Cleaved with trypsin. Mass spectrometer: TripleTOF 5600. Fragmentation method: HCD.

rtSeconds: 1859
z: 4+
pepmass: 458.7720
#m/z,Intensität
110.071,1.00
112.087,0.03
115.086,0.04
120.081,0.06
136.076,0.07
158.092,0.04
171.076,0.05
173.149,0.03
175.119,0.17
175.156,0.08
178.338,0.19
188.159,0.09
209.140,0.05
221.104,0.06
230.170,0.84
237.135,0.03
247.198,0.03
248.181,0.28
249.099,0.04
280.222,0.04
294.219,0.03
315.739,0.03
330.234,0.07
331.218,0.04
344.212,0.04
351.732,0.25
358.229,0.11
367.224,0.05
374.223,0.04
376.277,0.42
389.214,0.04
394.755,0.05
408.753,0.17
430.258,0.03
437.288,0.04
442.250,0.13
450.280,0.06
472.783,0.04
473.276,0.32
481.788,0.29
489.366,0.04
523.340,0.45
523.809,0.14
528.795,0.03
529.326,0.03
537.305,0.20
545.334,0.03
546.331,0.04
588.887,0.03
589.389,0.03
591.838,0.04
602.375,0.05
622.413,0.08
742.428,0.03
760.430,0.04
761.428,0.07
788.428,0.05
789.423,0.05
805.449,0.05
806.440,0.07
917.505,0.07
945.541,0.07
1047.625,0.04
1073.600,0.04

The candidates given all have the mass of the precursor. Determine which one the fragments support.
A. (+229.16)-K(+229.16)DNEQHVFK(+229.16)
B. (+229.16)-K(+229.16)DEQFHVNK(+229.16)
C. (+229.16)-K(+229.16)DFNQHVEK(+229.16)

A
Matched b and y ion counts: 10 for A, 4 for B and 3 for C.

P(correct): 99%
What each peak is: 110.071 = H immonium, 120.081 = F immonium, 209.140 = int(HV-CO), 230.170 = tag ion, 237.135 = int(HV), 294.219 = b1++, 351.732 = b2++, 376.277 = y1+, 408.753 = b3++, 473.276 = b4++, 523.340 = y2+, 528.795 = b5-NH3++, 537.305 = b5++, 622.413 = y3+, 945.541 = b4+, 1073.600 = b5+